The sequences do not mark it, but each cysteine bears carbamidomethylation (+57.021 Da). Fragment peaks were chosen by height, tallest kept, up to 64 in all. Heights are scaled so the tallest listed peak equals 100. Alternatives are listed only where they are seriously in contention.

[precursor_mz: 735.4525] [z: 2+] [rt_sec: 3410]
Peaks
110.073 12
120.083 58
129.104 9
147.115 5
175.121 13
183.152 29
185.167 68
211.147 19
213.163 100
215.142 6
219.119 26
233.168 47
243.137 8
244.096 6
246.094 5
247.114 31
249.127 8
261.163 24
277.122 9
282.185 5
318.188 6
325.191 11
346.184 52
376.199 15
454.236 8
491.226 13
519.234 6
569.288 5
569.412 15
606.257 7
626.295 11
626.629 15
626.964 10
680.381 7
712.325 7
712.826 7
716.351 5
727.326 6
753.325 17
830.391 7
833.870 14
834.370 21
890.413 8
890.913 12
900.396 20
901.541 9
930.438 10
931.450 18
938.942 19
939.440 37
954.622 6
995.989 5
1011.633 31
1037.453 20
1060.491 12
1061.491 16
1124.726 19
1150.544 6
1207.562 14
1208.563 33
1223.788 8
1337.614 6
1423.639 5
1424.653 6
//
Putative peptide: M[+15.9949]VVIGGGTGLPVILK [90%]
Calculated mass: 1468.8687 Da
Error: +14.8 ppm
From protein: Putative gluconeogenesis factor (RAK27_08760, A0AAW9K2P0)
Position in protein: 12-26
Precursor neutral mass: 1468.890 Da
Marked peaks: 129.104 is y1-18, 147.115 is y1, 219.119 is a2, 247.114 is b2, 282.185 is b3-64, 318.188 is a3, 346.184 is b3, 569.412 is y5, 1011.633 is y11, 1124.726 is y12, 1223.788 is y13

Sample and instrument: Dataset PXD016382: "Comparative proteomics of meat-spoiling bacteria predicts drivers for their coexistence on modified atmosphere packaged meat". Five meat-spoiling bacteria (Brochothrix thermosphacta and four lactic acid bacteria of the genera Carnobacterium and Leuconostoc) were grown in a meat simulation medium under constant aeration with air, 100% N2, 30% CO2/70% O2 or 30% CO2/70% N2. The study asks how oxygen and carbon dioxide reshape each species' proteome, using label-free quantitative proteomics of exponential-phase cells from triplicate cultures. Conditions of this sample: material: bacterial cells; medium: meat simulation medium; time: exponential growth phase. Proteins were cut into peptides with trypsin. Spectra were recorded on Q Exactive HF-X using HCD fragmentation.